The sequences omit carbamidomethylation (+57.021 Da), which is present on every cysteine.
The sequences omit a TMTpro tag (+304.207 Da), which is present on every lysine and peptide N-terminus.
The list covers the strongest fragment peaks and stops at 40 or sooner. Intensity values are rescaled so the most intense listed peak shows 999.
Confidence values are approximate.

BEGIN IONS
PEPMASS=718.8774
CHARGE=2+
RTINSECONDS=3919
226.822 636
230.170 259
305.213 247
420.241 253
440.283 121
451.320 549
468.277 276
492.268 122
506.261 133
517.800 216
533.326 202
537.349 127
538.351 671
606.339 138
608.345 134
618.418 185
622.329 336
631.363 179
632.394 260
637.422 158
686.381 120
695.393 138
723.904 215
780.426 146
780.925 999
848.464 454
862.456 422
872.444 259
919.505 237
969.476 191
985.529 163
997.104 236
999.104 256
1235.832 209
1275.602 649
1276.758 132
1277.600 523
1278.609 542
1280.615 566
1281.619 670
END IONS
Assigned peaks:
622.33: y(6)
468.28: b(1)
872.44: b(5)
305.21: intact tag
969.48: y(9)
985.53: b(6)
440.28: a(1)
686.38: b(3)
Suggested sequence: YFAEGIYGGR (0.90)
Modifications: only the fixed ones
Formula: C61[13C]7H98N14[15N]2O18
Theoretical neutral mass: 1435.7421 Da
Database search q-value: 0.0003
Protein match: Putative phosphoglycerol transferase (Bd1676, Q6MMF7)
Location: 544-553
Neutral mass: 1435.740 Da
Order not fixed by the main ion series: F2-A3, Y7-R10

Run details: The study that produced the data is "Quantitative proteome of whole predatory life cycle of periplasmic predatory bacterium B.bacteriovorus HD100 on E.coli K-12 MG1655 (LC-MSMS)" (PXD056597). Sample: Bdellovibrio bacteriovorus HD100. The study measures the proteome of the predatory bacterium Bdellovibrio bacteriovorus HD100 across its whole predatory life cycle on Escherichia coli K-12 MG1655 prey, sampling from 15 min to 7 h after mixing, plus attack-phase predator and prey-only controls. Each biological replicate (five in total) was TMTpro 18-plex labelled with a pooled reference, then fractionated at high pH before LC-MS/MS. Experimental condition: strain: HD100 and K-12 MG1655; material: cell pellet; genotype: wild type; medium: Ca/HEPES buffer. Protein digestion was performed with trypsin. The mass spectrometer was Orbitrap Fusion Lumos.